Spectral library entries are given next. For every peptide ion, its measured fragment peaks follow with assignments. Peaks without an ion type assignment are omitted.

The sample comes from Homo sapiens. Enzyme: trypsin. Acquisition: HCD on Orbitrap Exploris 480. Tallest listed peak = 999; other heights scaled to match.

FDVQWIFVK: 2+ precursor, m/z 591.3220
120.081 999 imm F
129.102 164 y1-H2O
130.086 165 y1-NH3
147.113 280 y1
235.107 223 a2
246.181 109 y2
263.103 358 b2
393.249 230 y3
506.333 146 y4
692.415 238 y5
919.541 101 y7
Reliability: near certain